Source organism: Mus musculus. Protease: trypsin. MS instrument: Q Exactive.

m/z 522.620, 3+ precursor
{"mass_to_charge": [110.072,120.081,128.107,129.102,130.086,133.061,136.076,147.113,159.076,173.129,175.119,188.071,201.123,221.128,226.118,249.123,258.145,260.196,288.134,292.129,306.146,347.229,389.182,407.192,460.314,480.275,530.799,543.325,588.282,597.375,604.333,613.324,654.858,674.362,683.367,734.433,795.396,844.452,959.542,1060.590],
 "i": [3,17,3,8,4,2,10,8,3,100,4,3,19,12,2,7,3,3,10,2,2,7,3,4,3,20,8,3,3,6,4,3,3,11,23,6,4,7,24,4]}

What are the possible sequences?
{"SLGTFTPQHHISLK": "99%"}

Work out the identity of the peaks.
Imm-H = 110.072; Imm-F = 120.081; y1-H2O = 129.102; y1-NH3 = 130.086; y1 = 147.113; int GT = 159.076; a2 = 173.129; b2 = 201.123; int TF-CO = 221.128; int PQ = 226.118; int TF = 249.123; b3 = 258.145; y2 = 260.196; int GTF-H2O = 288.134; int GTF = 306.146; y3 = 347.229; int GTFT = 407.192; y4 = 460.314; y8 2+ = 480.275; y9 2+ = 530.799; y5 = 597.375; y10 2+ = 604.333; int PQHHI = 613.324; y11 2+ = 654.858; y12-H2O 2+ = 674.362; y12 2+ = 683.367; y6 = 734.433; y8 = 959.542; y9 = 1060.590

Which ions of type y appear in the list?
y1, y2, y3, y4, y5, y6, y8, y9, y10, y11 and y12.

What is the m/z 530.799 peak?
The m/z 530.799 peak is y9 2+, meaning the last 9 residues (TPQHHISLK), charge 2+.

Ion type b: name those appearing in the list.
b2 and b3.

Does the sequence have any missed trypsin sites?
None present.